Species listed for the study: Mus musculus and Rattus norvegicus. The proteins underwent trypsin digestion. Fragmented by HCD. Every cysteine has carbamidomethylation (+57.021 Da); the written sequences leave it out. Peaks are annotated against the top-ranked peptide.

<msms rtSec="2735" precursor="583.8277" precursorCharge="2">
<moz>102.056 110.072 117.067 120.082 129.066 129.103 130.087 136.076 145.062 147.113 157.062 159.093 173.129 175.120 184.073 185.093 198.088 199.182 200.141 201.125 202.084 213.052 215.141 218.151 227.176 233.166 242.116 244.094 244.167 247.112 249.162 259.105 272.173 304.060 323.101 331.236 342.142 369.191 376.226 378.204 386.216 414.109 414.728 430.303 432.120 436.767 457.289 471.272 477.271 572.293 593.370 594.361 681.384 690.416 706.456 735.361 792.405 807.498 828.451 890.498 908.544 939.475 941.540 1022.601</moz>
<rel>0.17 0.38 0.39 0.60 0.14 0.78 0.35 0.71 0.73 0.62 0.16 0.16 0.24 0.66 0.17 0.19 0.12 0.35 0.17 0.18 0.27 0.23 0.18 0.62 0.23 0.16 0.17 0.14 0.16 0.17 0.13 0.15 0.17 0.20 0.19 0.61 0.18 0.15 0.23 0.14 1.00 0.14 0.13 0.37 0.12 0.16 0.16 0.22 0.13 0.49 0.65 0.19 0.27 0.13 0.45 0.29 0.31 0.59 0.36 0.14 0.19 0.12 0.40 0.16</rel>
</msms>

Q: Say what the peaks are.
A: 117.067 [a2]; 129.103 [y1-H2O]; 130.087 [y1-NH3]; 136.076 [immonium Y]; 145.062 [b2]; 147.113 [y1]; 184.073 [b3-H2O]; 200.141 [y2-H2O]; 201.125 [y2-NH3]; 202.084 [b3]; 218.151 [y2]; 259.105 [b4]; 331.236 [y3]; 342.142 [b5-H2O]; 376.226 [int. LYV]; 378.204 [int. TLY]; 430.303 [y4]; 477.271 [int. TLYV]; 593.370 [y5]; 706.456 [y6]; 807.498 [y7]; 908.544 [y8]; 1022.601 [y10]

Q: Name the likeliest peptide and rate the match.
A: SGGGTTLYVLAK - firm